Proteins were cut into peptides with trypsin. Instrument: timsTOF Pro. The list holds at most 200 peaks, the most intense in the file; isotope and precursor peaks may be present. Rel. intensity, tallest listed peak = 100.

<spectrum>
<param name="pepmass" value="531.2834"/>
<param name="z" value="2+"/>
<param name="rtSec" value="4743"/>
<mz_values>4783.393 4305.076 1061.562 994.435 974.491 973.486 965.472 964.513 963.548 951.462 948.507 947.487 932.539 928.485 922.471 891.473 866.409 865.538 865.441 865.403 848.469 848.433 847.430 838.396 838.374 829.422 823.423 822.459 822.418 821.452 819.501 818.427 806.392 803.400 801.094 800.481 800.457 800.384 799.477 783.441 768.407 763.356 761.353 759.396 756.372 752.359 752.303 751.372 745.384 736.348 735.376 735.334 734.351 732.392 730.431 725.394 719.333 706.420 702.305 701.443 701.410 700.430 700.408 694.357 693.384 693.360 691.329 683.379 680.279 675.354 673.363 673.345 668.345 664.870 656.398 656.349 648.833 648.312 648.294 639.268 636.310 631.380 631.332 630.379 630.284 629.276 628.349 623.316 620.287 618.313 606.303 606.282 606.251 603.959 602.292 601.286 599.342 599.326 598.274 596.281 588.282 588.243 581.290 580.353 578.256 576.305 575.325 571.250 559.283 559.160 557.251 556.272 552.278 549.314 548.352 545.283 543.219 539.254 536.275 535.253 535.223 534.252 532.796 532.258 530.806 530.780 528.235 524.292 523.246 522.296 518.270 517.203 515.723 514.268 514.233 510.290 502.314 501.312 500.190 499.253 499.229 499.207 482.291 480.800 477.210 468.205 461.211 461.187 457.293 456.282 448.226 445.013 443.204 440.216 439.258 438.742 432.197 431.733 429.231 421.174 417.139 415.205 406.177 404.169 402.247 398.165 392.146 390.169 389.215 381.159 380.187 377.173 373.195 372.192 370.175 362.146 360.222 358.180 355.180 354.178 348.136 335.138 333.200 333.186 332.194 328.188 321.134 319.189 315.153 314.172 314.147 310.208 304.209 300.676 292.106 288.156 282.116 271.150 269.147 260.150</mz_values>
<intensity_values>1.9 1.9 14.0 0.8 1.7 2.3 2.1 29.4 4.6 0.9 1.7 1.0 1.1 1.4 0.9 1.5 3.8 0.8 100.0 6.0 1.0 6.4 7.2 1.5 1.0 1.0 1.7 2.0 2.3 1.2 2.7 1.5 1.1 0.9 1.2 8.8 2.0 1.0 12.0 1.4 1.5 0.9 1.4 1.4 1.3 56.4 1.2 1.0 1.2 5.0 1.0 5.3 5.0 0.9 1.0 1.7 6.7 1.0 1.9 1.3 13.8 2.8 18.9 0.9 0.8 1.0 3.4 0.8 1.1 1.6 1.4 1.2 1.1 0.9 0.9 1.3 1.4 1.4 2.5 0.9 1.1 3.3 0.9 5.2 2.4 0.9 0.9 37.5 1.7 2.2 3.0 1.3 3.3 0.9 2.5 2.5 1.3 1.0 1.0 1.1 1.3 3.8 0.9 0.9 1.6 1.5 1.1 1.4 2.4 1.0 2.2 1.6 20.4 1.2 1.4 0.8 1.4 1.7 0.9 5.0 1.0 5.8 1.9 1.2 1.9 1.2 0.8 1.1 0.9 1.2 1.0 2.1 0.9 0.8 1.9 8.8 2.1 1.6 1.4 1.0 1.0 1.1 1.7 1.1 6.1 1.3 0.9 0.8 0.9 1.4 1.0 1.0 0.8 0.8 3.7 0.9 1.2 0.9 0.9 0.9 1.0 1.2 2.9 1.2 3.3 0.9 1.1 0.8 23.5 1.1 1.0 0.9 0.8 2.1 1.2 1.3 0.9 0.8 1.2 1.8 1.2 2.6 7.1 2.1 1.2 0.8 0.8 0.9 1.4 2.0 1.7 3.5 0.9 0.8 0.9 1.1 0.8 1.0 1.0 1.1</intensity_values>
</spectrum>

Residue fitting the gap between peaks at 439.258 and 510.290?
The observed gap, 71.032, agrees with the residue mass of alanine (A), 71.037.

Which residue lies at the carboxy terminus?
Lysine, K.

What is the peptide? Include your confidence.
PVLEAYGNAK
Confidence: confident, 99%

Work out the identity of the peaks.
y8+ 865.44 | y7+ 752.36 | y6+ 623.32 | y9+ 964.51 | y4+ 389.22 | y5+ 552.28 | parent+ 1061.56 | b5+ 510.29 | y8-H2O+ 847.43 | y8-H2O+ 13C 848.43 | y7-NH3+ 735.33 | y7-H2O+ 734.35 | b4+ 439.26 | int(YGN) 335.14 | y4-NH3+ 372.19 | int(LEA) 314.17 | b6+ 673.36 | y3+ 332.19 | y9-NH3+ 947.49 | int(EAYG) 421.17 | y4-NH3+ 13C 373.20

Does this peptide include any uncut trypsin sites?
No, none.